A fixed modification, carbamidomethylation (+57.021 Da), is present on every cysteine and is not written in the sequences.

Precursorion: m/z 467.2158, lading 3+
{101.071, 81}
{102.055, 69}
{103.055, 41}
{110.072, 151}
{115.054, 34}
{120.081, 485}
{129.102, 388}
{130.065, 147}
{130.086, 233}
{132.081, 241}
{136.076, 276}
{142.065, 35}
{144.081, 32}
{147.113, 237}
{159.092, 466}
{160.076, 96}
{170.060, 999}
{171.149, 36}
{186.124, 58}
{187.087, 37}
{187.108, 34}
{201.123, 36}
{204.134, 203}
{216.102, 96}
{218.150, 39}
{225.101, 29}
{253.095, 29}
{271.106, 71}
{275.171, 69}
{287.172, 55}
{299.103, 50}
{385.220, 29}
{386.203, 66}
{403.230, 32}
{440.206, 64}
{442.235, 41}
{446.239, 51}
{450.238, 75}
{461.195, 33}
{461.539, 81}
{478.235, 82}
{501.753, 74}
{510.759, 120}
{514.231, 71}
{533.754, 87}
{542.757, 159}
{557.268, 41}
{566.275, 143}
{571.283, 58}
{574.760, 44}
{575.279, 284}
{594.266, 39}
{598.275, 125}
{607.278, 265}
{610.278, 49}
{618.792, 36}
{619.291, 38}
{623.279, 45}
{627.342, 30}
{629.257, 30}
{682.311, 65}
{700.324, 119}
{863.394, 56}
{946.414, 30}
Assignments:
| m/z | ion |
|---|---|
| 102.055 | E immonium |
| 129.102 | y1-H2O |
| 130.086 | y1-NH3 |
| 136.076 | Y immonium |
| 147.113 | y1 |
| 159.092 | W immonium |
| 186.124 | y2-H2O |
| 187.108 | y2-NH3 |
| 204.134 | y2 |
| 287.172 | y3-CH4SO |
| 385.220 | int(RID) |
| 446.239 | y8-CH4SO^2 |
| 461.539 | parent-NH3^3 |
| 478.235 | y8^2 |
| 510.759 | y9-CH4SO^2 |
| 514.231 | y4 |
| 533.754 | y9-H2O^2 |
| 542.757 | y9^2 |
| 575.279 | y10-CH4SO^2 |
| 598.275 | y10-H2O^2 |
| 607.278 | y10^2 |
| 629.257 | y5 |
Sequence: WEEGRIDYM[Oxidation]GK (prob. 0.99)
Modified residues: oxidation on M9 | Molecular formula: C61H90N16O20S | Theoretical neutral mass: 1398.6238 Da | Precursor error: +1.3 ppm | Protein's organism: Homo sapiens | Observed mass: 1398.626 Da

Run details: Biological source: Homo sapiens. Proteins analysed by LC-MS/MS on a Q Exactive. Conditions of this sample: method: Q Exactive, LC-MS/MS. Protease used: trypsin. Note that fragmentation was by HCD.